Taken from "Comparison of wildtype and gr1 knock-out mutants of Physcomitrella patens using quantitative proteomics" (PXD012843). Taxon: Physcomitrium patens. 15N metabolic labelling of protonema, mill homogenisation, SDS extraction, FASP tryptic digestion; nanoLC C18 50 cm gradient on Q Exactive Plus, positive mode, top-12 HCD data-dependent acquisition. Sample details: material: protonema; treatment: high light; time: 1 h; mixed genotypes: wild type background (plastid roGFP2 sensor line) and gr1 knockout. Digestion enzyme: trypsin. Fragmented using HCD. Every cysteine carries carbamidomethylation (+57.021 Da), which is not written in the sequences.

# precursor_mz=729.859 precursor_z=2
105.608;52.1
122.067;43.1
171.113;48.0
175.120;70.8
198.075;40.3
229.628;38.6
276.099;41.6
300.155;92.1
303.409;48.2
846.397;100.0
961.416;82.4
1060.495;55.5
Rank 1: IGEVVDGPGNSADTK (90%)
Modified residues: none
Elemental formula: C60H99N17O25
Calculated monoisotopic mass: 1457.6998 Da
Share of listed intensity explained: 53%
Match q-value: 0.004
Source protein: Phospholipase A-2-activating protein (LOC112290545, A0A2K1JMQ7)
Residues: 370-384
Residues whose order the peaks leave open: I1-G2, G7-K15
Fragment annotation:
171.113: b(2)
300.155: b(3)
846.397: y(9)
961.416: y(10)
1060.495: y(11)